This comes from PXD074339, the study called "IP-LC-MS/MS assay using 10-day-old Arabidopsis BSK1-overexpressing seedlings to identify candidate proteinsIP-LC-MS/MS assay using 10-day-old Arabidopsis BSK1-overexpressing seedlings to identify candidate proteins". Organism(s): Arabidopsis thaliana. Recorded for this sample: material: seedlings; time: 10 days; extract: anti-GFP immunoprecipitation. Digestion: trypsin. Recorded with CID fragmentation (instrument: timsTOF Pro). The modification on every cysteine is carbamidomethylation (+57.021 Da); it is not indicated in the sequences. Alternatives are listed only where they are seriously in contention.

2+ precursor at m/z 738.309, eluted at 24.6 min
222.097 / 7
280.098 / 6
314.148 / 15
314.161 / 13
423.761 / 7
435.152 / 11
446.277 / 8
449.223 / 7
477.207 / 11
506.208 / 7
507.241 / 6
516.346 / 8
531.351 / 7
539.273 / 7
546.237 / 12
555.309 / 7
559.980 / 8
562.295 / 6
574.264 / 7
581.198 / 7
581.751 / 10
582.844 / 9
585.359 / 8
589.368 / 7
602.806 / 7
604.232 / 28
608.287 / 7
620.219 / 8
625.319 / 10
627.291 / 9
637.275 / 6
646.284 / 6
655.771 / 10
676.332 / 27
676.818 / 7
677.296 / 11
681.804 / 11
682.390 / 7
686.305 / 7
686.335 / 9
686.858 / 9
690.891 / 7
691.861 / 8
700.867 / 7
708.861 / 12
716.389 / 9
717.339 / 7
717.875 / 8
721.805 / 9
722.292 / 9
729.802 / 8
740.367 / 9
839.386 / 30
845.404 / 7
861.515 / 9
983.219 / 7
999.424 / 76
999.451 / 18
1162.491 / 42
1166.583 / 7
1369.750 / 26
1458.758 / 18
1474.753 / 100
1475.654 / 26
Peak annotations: [(676.332, "y6+"), (839.386, "y7+"), (999.424, "y8+"), (1162.491, "y9+"), (581.751, "y9++"), (314.148, "b3+"), (477.207, "b4+"), (637.275, "y10-NH3++"), (620.219, "b5-NH3+"), (449.223, "a4+"), (729.802, "p-NH3++")]
Likeliest peptide: NAQYCYDDADLK
Chance of being right: 90%
Modified residues: only the fixed ones; Elemental formula: C62H90N16O24S; Calculated monoisotopic mass: 1474.6035 Da; Explained intensity: 29%; Backbone bonds with an ion: 4 of 11; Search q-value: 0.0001; Precursor neutral mass: 1474.603 Da; Residues whose order the peaks leave open: N1-Q3, D7-K12